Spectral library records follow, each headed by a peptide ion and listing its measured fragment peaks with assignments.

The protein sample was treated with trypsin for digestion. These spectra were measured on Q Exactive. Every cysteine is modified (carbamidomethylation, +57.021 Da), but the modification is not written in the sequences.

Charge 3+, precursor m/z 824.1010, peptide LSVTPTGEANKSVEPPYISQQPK
101.071 3 imm(Q)
116.520 3
129.102 20 y1-H2O
129.260 3
130.086 5 y1-NH3
136.076 6 imm(Y)
147.113 6 y1
159.113 8 internal SV-CO
171.113 6 internal TP-CO
173.128 22 a2
177.557 3
181.097 7 internal TP-H2O
183.114 6 b2-H2O
186.445 4
187.069 3 internal GE
187.108 5 internal SV
199.108 6 internal TP
201.124 44 b2
226.154 4 y2-H2O
233.128 9
235.108 3
244.166 29 y2
263.620 4
270.146 4 internal SVT-H2O
272.195 4 a3
282.181 21 b3-H2O
288.155 9 internal SVT
300.188 4 b3
327.127 4
355.197 6 y3-NH3
358.176 5 internal PPY
385.169 10 internal PTGE
443.887 11
456.210 4 internal PTGEA
471.261 9 internal PPYI
481.260 7
529.789 5
553.220 4
564.240 4
570.249 4 internal PTGEAN
587.312 13 y5
698.343 7
700.391 5 y6
726.776 4
814.408 12
863.457 8 y7
960.509 11 y8
1013.479 8
1014.491 8
1035.524 7 y19²⁺
1057.569 100 y9
1186.601 9 y10
2400.765 7
Confidence: 0.99

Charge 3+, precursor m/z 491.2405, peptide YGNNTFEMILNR
102.054 17 imm(E)
103.022 4
104.054 19 imm(M)
110.072 12
116.071 3
120.082 100 imm(F)
126.477 2
129.103 18
130.087 3
136.076 50 imm(Y)
136.173 2
141.103 6
143.118 3
147.113 6
153.066 4
159.092 4
172.072 3 internal GN
172.116 2
175.120 36 y1
201.124 12
207.113 9
217.137 13 internal MI-CO
227.176 4 internal IL
228.135 3 internal LN
245.133 4 internal MI
255.109 4
261.092 5 internal EM
272.136 13 y2-NH3
277.118 4 internal FE
289.162 13 y2
315.177 6 y5-NH3²⁺
335.136 3 b3
352.125 4
368.192 3
385.220 4 y3-NH3
402.246 38 y3
442.982 6
472.188 4
515.331 31 y4
646.374 27 y5
757.408 4 y6-H2O
775.413 24 y6
913.635 4
1214.016 5
1293.320 5
Confidence: 0.99

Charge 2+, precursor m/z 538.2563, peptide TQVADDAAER
101.072 5 imm(Q)
102.056 3 imm(E)
110.072 2
112.087 6 imm(R-NH3)
115.087 2 internal AA-CO
116.071 2
119.082 88
129.102 9
130.087 2
136.076 7
137.853 2
143.082 3 internal AA
151.288 2
157.134 16
158.093 3 y1-NH3
167.055 3
171.114 2 internal VA
175.119 42 y1
178.050 5
182.129 3
185.129 5
186.087 4
187.073 4 internal AD
195.077 32
201.088 8 internal AE
202.119 10 a2
204.134 3
212.103 11 b2-H2O
213.087 3 b2-NH3
223.108 5
228.135 2 internal QV
230.114 95 b2
251.104 2
257.095 2
269.126 4
287.136 8 y2-NH3
299.062 9
301.061 4
302.099 12 internal ADD
304.163 4 y2
314.183 3
315.167 3
329.182 3 b3
332.193 3
358.172 7 y3-NH3
373.135 6 internal ADDA
427.393 2
443.178 4
443.236 3
444.171 3
446.237 52 y4
561.265 41 y5
568.361 3
591.576 2
632.336 3
676.288 22 y6
747.328 82 y7
846.400 100 y8
957.422 5 y9-NH3
Confidence: 0.99

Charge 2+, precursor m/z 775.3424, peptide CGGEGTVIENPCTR
110.675 3
127.050 19
127.702 4
133.043 22 a1
156.922 4
158.090 6 y1-NH3
173.038 4
175.119 10 y1
187.071 18 internal GE
201.033 5
218.060 33 b2
227.067 4
244.091 7 internal EN
258.057 6
258.091 6 internal PC
275.081 58 b3
301.114 6 internal GGEG
404.123 8 b4
516.219 23 y4-NH3
533.250 37 y4
544.181 12 b6-H2O
625.232 6
647.290 58 y5
889.417 100 y7
988.480 31 y8
1089.551 9 y9
1146.548 54 y10
1186.514 7
1193.885 7
1314.600 10 y12-H2O
1513.819 12
Confidence: 0.99